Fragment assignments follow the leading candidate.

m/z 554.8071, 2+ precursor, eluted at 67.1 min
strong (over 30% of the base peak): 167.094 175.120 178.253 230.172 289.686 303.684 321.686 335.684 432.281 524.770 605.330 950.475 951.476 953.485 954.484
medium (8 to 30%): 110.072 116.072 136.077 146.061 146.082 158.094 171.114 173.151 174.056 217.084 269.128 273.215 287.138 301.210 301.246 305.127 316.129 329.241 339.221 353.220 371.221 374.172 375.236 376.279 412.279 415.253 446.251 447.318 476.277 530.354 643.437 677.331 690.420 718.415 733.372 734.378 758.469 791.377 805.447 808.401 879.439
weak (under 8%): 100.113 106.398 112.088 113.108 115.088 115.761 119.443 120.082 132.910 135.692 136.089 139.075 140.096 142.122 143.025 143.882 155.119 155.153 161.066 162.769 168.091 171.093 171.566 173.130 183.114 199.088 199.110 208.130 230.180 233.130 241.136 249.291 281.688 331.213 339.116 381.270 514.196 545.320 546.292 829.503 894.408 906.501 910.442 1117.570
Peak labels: 175.12 (y(1) +R), 808.40 (y(6)), 301.21 (b(1) +[+229.1629]-A), 415.25 (b(2) +N), 605.33 (b(3) +W[+3.9949]), 718.42 (b(4) +L), 805.45 (b(5) +S), 158.09 (y(1)-NH3), 287.14 (y(2)-NH3), 374.17 (y(3)-NH3), 677.33 (y(5)-NH3), 791.38 (y(6)-NH3), 273.22 (a(1)), 690.42 (a(4)), 546.29 (precursor-NH3 2+), 112.09 (immonium R-NH3), 230.17 (whole tag)
First choice: [+229.1629]-ANW[+3.9949]LSER
Posterior probability: 0.90
Modified residues: a TMT 6/10/11-plex tag on the N-terminus and oxidation to kynurenine on W3 | Molecular formula: C45[13C]4H78N13[15N]O15 | Error: +10.9 ppm | Share of listed intensity explained: 26% | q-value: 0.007 | Protein match: Peptide chain release factor 3 (prfC, B8G1M0) | Precursor neutral mass: 1107.600 Da | Order not fixed by the main ion series: none

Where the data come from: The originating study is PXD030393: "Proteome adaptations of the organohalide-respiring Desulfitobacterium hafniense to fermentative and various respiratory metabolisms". Derived from Desulfitobacterium hafniense DCB-2. Conditions of this sample: strain: DCB-2; material: cells; extract: OFF-Gel peptide fraction; fraction: 08. The proteins had been digested by trypsin. The instrument was Orbitrap Fusion Lumos, and the fragmentation method was HCD.